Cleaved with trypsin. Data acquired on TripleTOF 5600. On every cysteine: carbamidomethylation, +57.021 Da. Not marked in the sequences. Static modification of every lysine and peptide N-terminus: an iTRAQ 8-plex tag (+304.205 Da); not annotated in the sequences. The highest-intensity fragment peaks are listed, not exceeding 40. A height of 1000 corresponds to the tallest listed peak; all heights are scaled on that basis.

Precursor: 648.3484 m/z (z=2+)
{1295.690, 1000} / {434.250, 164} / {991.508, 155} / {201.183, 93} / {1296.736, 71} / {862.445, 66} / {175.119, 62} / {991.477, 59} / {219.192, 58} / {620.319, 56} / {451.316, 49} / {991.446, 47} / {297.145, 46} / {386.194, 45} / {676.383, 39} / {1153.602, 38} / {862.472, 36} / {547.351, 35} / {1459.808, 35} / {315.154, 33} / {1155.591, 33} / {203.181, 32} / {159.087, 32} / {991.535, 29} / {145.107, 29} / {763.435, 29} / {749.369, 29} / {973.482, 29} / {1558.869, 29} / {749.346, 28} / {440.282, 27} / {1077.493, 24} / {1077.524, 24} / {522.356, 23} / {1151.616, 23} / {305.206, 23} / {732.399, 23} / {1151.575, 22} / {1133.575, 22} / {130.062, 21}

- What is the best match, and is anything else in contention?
  EIESWTAR (prob. 0.99)

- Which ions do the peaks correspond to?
  175.119 = y1 | 434.250 = b1 | 620.319 = y5 | 676.383 = b3 | 749.369 = y6 | 862.445 = y7 | 1295.690 = precursor

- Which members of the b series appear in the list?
  b1 and b3.

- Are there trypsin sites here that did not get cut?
  Zero.